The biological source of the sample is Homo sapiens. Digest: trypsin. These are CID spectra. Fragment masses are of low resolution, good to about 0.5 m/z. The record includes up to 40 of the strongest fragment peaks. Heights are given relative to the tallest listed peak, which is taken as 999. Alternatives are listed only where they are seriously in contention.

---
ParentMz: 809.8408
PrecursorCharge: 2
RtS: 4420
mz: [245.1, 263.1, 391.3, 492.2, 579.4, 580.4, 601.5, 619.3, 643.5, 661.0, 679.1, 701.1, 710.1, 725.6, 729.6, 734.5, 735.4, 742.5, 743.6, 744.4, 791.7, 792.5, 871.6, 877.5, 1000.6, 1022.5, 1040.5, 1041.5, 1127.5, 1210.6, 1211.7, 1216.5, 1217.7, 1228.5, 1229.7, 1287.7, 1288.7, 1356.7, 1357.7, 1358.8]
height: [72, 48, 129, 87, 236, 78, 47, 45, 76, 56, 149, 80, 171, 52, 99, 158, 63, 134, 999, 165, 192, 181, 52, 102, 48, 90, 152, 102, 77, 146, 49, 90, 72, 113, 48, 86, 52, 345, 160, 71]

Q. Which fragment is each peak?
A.
m/z 743.6: b13^2
m/z 1356.7: b12
m/z 579.4: y5
m/z 710.1: y12^2
m/z 1357.7: b12 iso1
m/z 734.5: b13-H2O^2
m/z 1040.5: b9
m/z 679.1: b12^2
m/z 1210.6: b11-H2O
m/z 742.5: y6
m/z 391.3: y3
m/z 1228.5: b11
m/z 1041.5: b9 iso1
m/z 877.5: b8
m/z 1216.5: y10
m/z 1022.5: b9-H2O
m/z 1287.7: y11
m/z 701.1: y12-H2O^2
m/z 580.4: y5 iso1
m/z 1127.5: b10
m/z 1217.7: y10 iso1
m/z 245.1: y2-H2O
m/z 1288.7: y11 iso1
m/z 871.6: y7
m/z 1211.7: b11-H2O iso1
m/z 1229.7: b11 iso1
m/z 1000.6: y8
m/z 263.1: y2
m/z 601.5: b6-H2O
m/z 619.3: b6

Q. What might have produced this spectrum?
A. SLMASEEEYSTKED
Match confidence: 99%